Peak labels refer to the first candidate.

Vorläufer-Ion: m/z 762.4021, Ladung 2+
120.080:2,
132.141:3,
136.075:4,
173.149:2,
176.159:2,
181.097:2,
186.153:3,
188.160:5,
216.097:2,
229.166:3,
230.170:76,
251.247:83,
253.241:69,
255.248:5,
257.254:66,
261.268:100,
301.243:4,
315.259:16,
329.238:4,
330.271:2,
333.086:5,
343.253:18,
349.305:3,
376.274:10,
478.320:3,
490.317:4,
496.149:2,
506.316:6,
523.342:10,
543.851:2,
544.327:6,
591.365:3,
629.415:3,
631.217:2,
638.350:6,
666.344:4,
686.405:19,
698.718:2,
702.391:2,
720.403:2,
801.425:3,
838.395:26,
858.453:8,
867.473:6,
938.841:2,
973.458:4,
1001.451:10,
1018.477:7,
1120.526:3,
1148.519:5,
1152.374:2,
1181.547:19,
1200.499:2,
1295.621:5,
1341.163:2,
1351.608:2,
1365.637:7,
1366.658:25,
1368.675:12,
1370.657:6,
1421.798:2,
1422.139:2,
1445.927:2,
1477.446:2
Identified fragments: 376.274 [y1], 523.342 [y2], 686.405 [y3], 801.425 [y4], 858.453 [y5], 1018.477 [y6], 1181.547 [y7], 343.253 [b1], 506.316 [b2], 666.344 [b3], 838.395 [b5], 1001.451 [b6], 1148.519 [b7], 315.259 [a1], 478.320 [a2], 638.350 [a3], 973.458 [a6], 1120.526 [a7], 333.086 [internal-C(+57.02)GD], 496.149 [internal-YC(+57.02)GD], 120.080 [imm(F)], 136.075 [imm(Y)], 230.170 [cleaved tag]
Proposed peptide: (+229.16)-IYC(+57.02)GDYFK(+229.16) (0.99)
PTMs: a TMT 6/10/11-plex tag on the N-terminus, carbamidomethylation on C3 and a TMT 6/10/11-plex tag on K8
Monoisotopic mass: 1522.7896 Da
Precursor error: +0.0 ppm
Matched intensity: 37%
Bond coverage: 7 of 7
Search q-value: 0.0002
Precursor neutral mass: 1522.790 Da

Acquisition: In terms of species, the sample is from Mytilus galloprovincialis. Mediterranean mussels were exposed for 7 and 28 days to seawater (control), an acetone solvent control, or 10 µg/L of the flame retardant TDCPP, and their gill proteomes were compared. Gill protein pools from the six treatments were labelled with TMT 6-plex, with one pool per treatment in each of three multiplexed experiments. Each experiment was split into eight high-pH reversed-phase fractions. Experimental condition: run type: fraction series; material: gills; mixed conditions: control, solvent control (acetone) and TDCPP 10 µg/L at 7 and 28 days; extract: high pH reversed-phase peptide fraction; fraction: fraction 6. Proteins were proteolysed with trypsin. Acquisition was done on LTQ Orbitrap Elite.